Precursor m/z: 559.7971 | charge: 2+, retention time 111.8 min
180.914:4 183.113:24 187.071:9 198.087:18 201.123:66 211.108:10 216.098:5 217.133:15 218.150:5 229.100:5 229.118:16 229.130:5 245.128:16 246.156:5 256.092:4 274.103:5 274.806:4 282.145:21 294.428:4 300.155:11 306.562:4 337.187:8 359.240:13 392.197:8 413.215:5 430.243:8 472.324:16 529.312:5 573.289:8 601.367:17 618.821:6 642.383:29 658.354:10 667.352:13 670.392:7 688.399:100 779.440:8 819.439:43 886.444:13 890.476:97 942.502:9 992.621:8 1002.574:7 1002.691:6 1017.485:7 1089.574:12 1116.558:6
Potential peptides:
  EVAMSELLAR 99%
PTMs: none
Error: -0.4 ppm
Intensity explained: 59%
Backbone bonds with an ion: 7 of 9
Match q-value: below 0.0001
Source protein: Ribosomal silencing factor RsfS (rsfS, Q8KG28)
Residues: 35-44
Protein's organism: Chlorobaculum tepidum
Measured neutral mass: 1117.580 Da
Identified fragments: a2 = 201.123 | b2-H2O = 211.108 | b2 = 229.118 | y2-NH3 = 229.130 | y2 = 246.156 | b3-H2O = 282.145 | b3 = 300.155 | y3 = 359.240 | y4 = 472.324 | y5 = 601.367 | y6-H2O = 670.392 | y6 = 688.399 | y7 = 819.439 | y8 = 890.476
Probably mixed in: ASGEPFFYHPVEVAK/3 at m/z 559.95, with b3 = 216.098 | y2 = 218.150 | y6 = 642.383 | y7 = 779.440 | y8 = 942.502 | y9 = 1089.574

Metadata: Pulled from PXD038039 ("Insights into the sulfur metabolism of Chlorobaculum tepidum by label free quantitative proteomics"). The material is from Chlorobaculum tepidum TLS. The proteins underwent trypsin digestion. Peptide fragmentation: HCD.